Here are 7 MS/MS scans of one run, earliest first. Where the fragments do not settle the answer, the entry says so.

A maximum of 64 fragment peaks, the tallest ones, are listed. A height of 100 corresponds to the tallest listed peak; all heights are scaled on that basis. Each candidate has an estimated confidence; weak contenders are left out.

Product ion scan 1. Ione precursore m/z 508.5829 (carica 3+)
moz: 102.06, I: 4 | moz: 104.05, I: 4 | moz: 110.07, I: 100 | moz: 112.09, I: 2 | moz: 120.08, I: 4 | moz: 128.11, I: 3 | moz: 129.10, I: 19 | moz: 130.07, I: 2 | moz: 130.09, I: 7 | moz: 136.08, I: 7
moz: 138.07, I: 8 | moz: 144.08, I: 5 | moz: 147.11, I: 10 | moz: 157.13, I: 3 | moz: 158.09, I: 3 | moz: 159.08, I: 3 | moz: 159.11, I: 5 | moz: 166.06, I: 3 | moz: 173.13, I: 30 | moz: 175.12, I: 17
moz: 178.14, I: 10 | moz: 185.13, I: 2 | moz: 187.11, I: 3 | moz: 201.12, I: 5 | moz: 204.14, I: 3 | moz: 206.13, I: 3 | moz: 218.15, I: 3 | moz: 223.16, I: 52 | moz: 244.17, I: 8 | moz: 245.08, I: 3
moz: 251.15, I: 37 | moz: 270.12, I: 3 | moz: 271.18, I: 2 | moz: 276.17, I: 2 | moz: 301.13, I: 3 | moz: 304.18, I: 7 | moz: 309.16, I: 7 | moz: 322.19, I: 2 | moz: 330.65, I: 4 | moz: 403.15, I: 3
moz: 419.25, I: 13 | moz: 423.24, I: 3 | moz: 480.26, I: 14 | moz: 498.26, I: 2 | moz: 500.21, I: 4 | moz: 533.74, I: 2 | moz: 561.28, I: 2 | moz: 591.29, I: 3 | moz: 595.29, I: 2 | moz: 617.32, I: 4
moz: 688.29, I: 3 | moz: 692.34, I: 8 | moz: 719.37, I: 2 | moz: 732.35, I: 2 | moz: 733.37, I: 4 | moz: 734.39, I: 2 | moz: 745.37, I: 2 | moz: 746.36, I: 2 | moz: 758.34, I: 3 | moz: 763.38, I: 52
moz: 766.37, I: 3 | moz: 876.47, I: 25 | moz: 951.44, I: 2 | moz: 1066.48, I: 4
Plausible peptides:
1) SIASVDEEDKTAMK [50%]
Annotated peaks: {"102.06": "imm(E)", "104.05": "imm(M)", "129.10": "y1-18", "130.09": "y1-17", "147.11": "y1", "173.13": "a2", "201.12": "b2", "244.17": "a3", "533.74": "y9(2+)", "951.44": "y8", "1066.48": "y9"}

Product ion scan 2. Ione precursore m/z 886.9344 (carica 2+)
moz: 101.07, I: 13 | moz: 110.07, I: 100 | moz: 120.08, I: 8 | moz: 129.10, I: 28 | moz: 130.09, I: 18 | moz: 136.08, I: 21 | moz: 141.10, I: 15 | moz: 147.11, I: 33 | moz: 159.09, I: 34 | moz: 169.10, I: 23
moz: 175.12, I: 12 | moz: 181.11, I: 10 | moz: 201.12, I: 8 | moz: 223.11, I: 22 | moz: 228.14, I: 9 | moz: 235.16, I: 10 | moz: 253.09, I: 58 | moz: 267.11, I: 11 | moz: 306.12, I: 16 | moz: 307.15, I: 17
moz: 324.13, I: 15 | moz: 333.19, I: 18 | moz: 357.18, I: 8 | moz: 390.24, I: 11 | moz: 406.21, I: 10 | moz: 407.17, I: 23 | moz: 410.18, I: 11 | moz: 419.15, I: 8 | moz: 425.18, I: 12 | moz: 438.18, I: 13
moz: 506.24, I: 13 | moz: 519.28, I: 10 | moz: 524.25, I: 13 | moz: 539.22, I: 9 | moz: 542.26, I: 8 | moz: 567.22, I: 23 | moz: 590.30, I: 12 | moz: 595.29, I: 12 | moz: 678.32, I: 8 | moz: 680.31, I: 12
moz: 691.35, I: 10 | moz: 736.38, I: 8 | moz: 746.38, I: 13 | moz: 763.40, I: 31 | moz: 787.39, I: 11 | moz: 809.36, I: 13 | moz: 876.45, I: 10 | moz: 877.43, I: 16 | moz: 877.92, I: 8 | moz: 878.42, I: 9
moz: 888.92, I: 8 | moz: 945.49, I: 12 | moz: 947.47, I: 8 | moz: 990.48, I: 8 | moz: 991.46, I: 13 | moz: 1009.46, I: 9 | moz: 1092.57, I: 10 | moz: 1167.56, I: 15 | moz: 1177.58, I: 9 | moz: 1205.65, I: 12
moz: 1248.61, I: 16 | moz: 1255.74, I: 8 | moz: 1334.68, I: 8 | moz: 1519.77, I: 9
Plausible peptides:
1) HDATVATMAQGVQEWK via the M+1 peak [99%]
Annotated peaks: {"101.07": "imm(Q)", "110.07": "imm(H)", "129.10": "y1-18", "130.09": "y1-17", "147.11": "y1", "159.09": "imm(W)", "201.12": "int. TV", "228.14": "int. VQ", "253.09": "b2", "306.12": "b3-18", "324.13": "b3", "333.19": "y2", "357.18": "int. VQE", "407.17": "b4-18", "425.18": "b4", "506.24": "b5-18", "524.25": "b5", "590.30": "y4", "595.29": "b6", "678.32": "b7-18", "746.38": "y6", "809.36": "b8-18", "877.43": "p-18(2+)", "877.92": "p-17(2+)", "878.42": "p-17(2+) M+1", "945.49": "y8", "1177.58": "y10", "1248.61": "y11", "1519.77": "y14"}

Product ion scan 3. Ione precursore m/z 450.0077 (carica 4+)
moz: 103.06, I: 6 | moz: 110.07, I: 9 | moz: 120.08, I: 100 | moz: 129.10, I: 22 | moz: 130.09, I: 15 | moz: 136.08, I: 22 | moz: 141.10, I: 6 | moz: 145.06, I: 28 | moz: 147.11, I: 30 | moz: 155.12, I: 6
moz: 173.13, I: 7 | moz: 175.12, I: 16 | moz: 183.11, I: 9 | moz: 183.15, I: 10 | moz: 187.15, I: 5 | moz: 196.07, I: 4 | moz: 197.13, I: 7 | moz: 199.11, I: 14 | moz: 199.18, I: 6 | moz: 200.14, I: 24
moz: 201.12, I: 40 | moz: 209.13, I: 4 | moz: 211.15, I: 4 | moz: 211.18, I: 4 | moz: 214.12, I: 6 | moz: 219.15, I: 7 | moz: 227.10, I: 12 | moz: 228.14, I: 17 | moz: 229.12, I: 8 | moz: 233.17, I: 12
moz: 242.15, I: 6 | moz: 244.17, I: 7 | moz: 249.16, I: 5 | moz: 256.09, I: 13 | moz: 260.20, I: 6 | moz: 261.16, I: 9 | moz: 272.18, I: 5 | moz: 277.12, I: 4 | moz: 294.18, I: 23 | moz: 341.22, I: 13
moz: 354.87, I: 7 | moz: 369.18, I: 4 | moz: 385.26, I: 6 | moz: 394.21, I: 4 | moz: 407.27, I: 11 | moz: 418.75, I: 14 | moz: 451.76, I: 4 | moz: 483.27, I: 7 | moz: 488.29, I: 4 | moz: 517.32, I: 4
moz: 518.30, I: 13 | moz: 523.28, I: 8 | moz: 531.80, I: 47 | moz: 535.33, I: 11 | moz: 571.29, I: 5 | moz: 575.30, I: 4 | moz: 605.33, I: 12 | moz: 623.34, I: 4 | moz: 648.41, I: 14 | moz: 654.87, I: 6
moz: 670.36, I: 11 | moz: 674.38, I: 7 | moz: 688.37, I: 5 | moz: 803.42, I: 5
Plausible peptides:
1) NIIFVFPETGHRPLR via the M+1 peak [99%]
Annotated peaks: {"110.07": "imm(H)", "120.08": "imm(F)", "175.12": "y1", "200.14": "a2", "228.14": "b2", "341.22": "b3", "354.87": "y9(3+)", "385.26": "y3", "418.75": "y7(2+)", "483.27": "y8(2+)", "488.29": "b4", "523.28": "y9-17(2+)", "531.80": "y9(2+)", "605.33": "y10(2+)", "654.87": "y11(2+)"}

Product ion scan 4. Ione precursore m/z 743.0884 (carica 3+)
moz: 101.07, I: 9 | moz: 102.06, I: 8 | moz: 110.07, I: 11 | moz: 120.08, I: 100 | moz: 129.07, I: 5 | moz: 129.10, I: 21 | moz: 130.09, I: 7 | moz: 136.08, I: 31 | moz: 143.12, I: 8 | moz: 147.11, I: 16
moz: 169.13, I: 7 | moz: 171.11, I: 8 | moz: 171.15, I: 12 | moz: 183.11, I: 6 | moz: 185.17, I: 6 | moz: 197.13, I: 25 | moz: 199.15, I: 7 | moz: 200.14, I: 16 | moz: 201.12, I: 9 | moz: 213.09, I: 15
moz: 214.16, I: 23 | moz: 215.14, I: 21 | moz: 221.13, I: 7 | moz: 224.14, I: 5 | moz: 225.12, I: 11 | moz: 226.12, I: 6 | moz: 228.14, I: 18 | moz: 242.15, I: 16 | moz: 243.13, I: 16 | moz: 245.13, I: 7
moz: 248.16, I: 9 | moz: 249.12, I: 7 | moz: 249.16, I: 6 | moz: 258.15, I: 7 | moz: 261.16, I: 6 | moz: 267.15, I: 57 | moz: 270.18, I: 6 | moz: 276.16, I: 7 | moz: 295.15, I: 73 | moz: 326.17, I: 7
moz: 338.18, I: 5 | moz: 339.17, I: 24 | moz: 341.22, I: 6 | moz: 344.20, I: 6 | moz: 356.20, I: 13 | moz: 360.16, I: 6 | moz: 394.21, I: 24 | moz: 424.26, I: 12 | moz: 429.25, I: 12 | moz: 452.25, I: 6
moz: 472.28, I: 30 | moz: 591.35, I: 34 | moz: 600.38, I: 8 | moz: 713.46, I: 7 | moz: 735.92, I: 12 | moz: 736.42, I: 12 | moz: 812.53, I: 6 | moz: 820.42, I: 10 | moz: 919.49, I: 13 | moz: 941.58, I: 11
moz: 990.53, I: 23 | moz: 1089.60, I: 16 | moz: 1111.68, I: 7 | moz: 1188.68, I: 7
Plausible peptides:
1) QLNIISSPDFGIEVLKPVEK via the M+1 peak [99%]
Annotated peaks: {"101.07": "a1", "102.06": "imm(E)", "120.08": "imm(F)", "129.10": "y1-18", "130.09": "y1-17", "147.11": "y1", "214.16": "a2", "224.14": "b2-18", "225.12": "b2-17", "242.15": "b2", "258.15": "y2-18", "276.16": "y2", "326.17": "int. PVE", "338.18": "b3-18", "339.17": "b3-17", "341.22": "int. LNI", "356.20": "b3", "360.16": "int. PDF", "452.25": "b4-17", "472.28": "y4", "600.38": "y5", "713.46": "y6", "735.92": "y13(2+)", "736.42": "y13(2+) M+1", "812.53": "y7", "941.58": "y8", "1111.68": "y10"}

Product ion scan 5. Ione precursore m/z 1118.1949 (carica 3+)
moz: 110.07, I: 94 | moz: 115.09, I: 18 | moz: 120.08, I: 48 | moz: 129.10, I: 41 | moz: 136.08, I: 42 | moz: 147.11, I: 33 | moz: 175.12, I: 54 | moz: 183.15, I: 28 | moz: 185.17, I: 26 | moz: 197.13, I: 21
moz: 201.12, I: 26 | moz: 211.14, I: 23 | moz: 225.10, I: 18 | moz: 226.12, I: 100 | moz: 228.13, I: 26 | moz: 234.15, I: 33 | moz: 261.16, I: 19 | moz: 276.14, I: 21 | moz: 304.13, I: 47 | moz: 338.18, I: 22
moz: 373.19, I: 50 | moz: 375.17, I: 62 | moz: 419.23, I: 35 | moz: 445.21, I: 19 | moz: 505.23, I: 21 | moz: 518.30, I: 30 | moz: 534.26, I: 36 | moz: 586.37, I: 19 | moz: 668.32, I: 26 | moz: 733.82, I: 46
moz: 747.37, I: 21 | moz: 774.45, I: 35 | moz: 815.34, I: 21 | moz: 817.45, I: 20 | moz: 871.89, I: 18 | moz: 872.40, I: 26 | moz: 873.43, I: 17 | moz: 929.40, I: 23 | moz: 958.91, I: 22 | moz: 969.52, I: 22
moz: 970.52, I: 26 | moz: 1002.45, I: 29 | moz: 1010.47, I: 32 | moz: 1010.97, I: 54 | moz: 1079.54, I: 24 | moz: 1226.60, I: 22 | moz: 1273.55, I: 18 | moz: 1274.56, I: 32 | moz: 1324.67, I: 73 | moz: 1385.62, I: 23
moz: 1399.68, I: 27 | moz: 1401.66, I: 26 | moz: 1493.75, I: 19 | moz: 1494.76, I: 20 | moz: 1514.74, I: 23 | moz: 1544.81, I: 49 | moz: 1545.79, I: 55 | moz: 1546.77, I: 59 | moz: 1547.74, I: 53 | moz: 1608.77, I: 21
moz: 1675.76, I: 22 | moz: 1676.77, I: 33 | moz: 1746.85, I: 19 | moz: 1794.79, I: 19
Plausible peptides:
1) ISHC[Carbamidomethyl]GIC[Carbamidomethyl]GSDLHEYLDGPIFFDGEINAVSK via the M+2 peak [90%]
Annotated peaks: {"110.07": "imm(H)", "120.08": "imm(F)", "129.10": "y1-18", "136.08": "imm(Y)", "147.11": "y1", "201.12": "b2", "234.15": "y2", "338.18": "b3", "518.30": "y5", "668.32": "b6", "733.82": "b13(2+)", "815.34": "b14(2+)", "817.45": "y8", "871.89": "b15(2+)", "929.40": "b16(2+)", "1079.54": "y10", "1226.60": "y11", "1493.75": "y14", "1494.76": "y14 M+1", "1608.77": "y15"}

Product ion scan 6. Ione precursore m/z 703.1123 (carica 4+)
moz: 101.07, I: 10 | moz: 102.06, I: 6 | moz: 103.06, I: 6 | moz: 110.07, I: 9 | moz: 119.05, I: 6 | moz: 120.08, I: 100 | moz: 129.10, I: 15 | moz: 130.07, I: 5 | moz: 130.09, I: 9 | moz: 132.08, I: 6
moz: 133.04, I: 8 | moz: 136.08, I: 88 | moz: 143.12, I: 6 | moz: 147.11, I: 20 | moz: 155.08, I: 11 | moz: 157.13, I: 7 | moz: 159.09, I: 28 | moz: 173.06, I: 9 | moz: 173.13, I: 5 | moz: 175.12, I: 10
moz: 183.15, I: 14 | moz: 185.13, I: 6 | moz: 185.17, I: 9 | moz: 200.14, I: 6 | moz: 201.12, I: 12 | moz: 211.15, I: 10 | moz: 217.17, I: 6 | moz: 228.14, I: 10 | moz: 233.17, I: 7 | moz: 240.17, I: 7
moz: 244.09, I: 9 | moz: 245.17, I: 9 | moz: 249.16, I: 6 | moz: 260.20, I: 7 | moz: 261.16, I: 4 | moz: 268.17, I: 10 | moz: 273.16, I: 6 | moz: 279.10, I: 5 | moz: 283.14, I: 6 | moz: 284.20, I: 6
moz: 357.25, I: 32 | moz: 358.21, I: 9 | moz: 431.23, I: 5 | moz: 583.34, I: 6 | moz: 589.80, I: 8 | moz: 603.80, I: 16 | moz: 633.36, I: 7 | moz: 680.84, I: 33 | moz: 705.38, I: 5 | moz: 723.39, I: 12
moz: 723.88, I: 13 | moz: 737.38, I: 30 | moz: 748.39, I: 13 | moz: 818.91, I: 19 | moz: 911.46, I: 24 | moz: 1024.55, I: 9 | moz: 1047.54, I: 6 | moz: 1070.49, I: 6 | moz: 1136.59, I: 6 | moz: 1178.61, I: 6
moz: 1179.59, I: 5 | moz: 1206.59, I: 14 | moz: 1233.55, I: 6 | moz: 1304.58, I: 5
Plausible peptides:
1) VDQSTHRPDGIPGIYFLYDFEPIK via the M+2 peak [90%]
Annotated peaks: {"101.07": "imm(Q)", "102.06": "imm(E)", "110.07": "imm(H)", "120.08": "imm(F)", "129.10": "y1-18", "130.09": "y1-17", "136.08": "imm(Y)", "147.11": "y1", "155.08": "int. PG", "173.06": "int. DG", "183.15": "int. IP-28", "211.15": "int. IP", "233.17": "int. FL-28", "244.09": "int. DQ", "260.20": "y2", "261.16": "int. FL", "268.17": "int. GIP", "279.10": "int. YD", "357.25": "y3", "431.23": "int. PGIY", "603.80": "b11(2+)", "633.36": "y5", "680.84": "b13(2+)", "737.38": "b14(2+)", "748.39": "y6", "818.91": "b15(2+)", "911.46": "y7", "1024.55": "y8", "1178.61": "a11", "1206.59": "b11"}

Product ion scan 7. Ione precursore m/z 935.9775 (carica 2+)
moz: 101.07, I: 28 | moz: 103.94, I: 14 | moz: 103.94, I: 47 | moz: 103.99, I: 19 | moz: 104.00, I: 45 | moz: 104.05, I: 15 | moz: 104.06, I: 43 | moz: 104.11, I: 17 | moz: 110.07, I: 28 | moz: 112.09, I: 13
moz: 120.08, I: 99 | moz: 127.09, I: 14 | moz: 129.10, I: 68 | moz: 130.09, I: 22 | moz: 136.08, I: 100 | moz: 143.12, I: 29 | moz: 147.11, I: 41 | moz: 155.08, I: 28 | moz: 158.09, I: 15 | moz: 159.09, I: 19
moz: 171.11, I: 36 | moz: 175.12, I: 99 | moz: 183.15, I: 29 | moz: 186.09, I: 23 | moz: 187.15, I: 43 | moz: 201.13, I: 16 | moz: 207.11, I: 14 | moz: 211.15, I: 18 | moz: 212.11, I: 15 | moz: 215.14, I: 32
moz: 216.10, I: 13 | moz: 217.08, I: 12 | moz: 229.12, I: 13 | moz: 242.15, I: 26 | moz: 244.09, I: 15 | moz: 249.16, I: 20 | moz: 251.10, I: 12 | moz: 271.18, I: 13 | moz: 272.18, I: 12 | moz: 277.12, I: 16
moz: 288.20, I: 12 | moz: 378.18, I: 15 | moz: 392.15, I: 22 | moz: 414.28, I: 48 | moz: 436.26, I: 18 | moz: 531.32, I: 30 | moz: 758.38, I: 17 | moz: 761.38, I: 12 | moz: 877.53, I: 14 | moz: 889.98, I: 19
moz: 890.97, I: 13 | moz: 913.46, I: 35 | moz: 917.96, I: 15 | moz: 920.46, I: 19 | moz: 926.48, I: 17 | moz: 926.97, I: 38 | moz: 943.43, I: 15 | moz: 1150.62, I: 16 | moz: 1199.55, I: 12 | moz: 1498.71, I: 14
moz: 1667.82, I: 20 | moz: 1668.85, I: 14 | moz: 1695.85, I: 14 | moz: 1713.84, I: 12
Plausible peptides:
1) TLFEDIYLLDDPISSK via the M+2 peak [30%]
2) GELPSGTDNEKRVNTPR via the M+1 peak [15%]
More than one sequence is compatible with the scan.
Annotated peaks for the first candidate: {"120.08": "imm(F)", "129.10": "y1-18", "130.09": "y1-17", "136.08": "imm(Y)", "147.11": "y1", "187.15": "a2", "215.14": "b2", "392.15": "int. FED", "531.32": "y5", "761.38": "y7", "926.48": "p-17(2+)", "1150.62": "y10"}

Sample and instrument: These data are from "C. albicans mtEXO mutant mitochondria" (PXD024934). Organism(s): Candida albicans. The sample: material: isolated mitochondria; extract: FASP trypsin digest. Peptides were generated by digestion with trypsin. Measured on LTQ Orbitrap Elite (HCD).